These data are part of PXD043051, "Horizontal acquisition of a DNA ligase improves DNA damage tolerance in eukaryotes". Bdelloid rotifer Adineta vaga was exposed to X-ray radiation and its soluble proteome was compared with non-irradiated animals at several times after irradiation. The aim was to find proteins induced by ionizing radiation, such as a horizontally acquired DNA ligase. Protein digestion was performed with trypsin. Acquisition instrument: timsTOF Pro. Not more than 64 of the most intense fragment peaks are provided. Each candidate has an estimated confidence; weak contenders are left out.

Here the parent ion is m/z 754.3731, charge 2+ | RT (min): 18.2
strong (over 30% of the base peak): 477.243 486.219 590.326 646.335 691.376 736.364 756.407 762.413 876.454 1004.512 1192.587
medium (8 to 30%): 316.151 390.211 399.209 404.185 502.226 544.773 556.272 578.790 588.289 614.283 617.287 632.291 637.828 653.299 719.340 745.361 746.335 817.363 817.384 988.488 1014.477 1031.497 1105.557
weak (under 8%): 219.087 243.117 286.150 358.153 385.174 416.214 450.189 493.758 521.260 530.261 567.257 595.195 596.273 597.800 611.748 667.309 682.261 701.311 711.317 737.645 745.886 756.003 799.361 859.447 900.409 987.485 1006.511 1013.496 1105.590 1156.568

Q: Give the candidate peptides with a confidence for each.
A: SEVSTQNATLSSQR, probability 99%

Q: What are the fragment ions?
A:
* 286.15 = y2-NH3
* 316.15 = b3
* 385.17 = b4-H2O
* 390.21 = y3
* 416.21 = int. VSTQ
* 477.24 = y4
* 486.22 = b5-H2O
* 493.76 = y9-H2O++
* 544.77 = y10-NH3++
* 588.29 = y11-NH3++
* 590.33 = y5
* 614.28 = b6-H2O
* 632.29 = b6
* 637.83 = y12-NH3++
* 646.34 = y12++
* 691.38 = y6
* 745.36 = prec-H2O++
* 746.34 = b7
* 762.41 = y7
* 799.36 = b8-H2O
* 817.36 = b8
* 876.45 = y8
* 900.41 = b9-H2O
* 987.49 = y9-NH3
* 1004.51 = y9
* 1013.50 = b10-H2O
* 1014.48 = b10-NH3
* 1031.50 = b10
* 1105.56 = y10
* 1192.59 = y11

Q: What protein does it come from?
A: Myosin heavy chain (OXD698_LOCUS19100, A0A819C699, Adineta steineri), residues 1713 to 1726; the same sequence is also encoded elsewhere (other genes: 7).

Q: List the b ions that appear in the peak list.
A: b3, b6, b7, b8 and b10.

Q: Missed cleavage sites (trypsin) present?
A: No site was missed.

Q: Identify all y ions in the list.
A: y3, y4, y5, y6, y7, y8, y9, y10, y11 and y12.